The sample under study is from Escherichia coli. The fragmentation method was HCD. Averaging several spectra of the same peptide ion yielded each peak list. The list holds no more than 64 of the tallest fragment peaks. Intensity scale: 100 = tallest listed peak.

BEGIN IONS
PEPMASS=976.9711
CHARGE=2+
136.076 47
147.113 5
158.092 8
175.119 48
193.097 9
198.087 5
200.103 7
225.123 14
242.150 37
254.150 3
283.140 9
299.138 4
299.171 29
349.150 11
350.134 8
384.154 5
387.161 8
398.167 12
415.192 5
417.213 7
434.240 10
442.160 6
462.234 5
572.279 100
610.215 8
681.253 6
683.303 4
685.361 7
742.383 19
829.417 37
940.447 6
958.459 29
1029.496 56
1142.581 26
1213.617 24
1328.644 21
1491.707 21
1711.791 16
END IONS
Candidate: LQGYYDALAESGIPANDR
Confidence: 99%
Lower-ranked matches: none close
Modified residues: none
Monoisotopic mass: 1951.9276 Da
Intensity explained: 91%
Cleavages seen: 13 of 17
Order not fixed by the main ion series: L1-Q2, P14-D17
Marked peaks:
y1 +R	175.119
y5	572.279
y6 +I	685.361
y7 +G	742.383
y8 +S	829.417
y9 +E	958.459
y10 +A	1029.496
y11 +L	1142.581
y12 +A	1213.617
y13 +D	1328.644
y14 +Y	1491.707
y16 +GY	1711.791
b2 +LQ	242.150
b3 +G	299.171
b4 +Y	462.234
y1-NH3	158.092
y3-NH3	387.161
y9-H2O	940.447
b2-NH3	225.123
a4	434.240
internal-PAN	283.140
internal-QGY	349.150
internal-YDA	350.134
internal-GYY	384.154
internal-PAND	398.167
internal-YYD	442.160
Imm-Y	136.076